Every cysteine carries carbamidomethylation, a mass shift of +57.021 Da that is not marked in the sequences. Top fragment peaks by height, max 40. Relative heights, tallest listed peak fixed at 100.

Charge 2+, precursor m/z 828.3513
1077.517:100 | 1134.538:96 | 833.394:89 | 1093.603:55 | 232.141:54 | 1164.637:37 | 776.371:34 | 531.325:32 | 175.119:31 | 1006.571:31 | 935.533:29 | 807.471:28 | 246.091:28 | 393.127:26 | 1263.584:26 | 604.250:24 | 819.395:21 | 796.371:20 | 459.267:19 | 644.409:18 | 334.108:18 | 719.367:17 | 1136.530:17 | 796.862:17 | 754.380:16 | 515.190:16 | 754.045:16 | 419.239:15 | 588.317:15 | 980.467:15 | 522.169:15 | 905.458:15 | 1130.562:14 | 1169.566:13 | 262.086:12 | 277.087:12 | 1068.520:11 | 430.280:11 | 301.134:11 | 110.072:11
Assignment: M[+15.9949]GGMEGPFGGMENIGR (55%); or MGGM[+15.9949]EGPFGGMENIGR (45%)
Observed mass: 1654.688 Da
Matched peaks, assuming the first:
y1 +R: 175.119
y2 +G: 232.141
y4 +NI: 459.267
y5 +E: 588.317
y7 +GM: 776.371
y8 +G: 833.394
y9 +F: 980.467
y10 +P: 1077.517
y11 +G: 1134.538
y12 +E: 1263.584
b3 +M[+15.9949]GG: 262.086
b4 +M: 393.127
b5 +E: 522.169
b6-CH4SO: 515.190
GGM internal: 246.091
Another precursor seems to contribute: ASGEM[+15.9949]ASAQYITAALR (2+), giving y4 430.280, y5 531.325, y6 644.409, y7 807.471, y8 935.533, y9 1006.571, y10 1093.603, y11 1164.637

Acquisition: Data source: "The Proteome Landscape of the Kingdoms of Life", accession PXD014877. Experimental condition: organism: Gallus gallus; fraction: high-pH fraction 7. Digestion of the proteins employed trypsin. Measured on Q Exactive (HCD).